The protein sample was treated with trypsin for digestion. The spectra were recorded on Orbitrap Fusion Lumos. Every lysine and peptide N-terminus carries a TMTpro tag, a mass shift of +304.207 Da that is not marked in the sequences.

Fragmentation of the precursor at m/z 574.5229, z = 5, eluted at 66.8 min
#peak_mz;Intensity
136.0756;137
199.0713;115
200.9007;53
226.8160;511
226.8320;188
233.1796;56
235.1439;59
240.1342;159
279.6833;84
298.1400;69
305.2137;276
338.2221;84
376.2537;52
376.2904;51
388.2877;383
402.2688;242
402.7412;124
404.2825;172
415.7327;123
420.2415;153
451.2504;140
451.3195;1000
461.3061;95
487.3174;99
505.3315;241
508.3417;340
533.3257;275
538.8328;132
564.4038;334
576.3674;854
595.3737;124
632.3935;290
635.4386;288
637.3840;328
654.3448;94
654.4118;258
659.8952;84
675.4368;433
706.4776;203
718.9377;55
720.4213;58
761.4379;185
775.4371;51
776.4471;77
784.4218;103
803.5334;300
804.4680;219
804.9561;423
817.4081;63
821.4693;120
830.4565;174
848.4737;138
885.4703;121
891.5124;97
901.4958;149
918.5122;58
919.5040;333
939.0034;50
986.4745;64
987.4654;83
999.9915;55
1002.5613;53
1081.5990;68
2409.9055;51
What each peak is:
  136.0756 immonium Y
  305.2137 intact tag
  376.2904 a1
  404.2825 b1
  451.3195 y1
  487.3174 b2-H2O
  505.3315 b2
  508.3417 y2
  576.3674 b3
  637.3840 y3
  654.4118 b7 2+
  675.4368 b4
  718.9377 b8 2+
  720.4213 y4-CH4SO
  776.4471 b9 2+
  784.4218 y4
  804.9561 b10 2+
  821.4693 y5-CH4SO
  885.4703 y5
Peptide candidates:
1. VTAVEAKEDGIYVTM[Oxidation]EGK (confidence 99%)
Mods: oxidation on M15; Chemical formula: C108[13C]21H213N23[15N]6O40S; Monoisotopic mass: 2867.5772 Da; Bonds covered: 13 of 17; Precursor neutral mass: 2867.578 Da; Residues the ladder does not order: E5-K7, I11-V13
Apparently also in the isolation window: DLVESAPAALK, 3+, precursor 574.68. Ions: b2 533.3257, y2 564.4038, b3 632.3935, y3 635.4386, y4 706.4776, b4 761.4379, y5 803.5334, b5 848.4737, b6 919.5040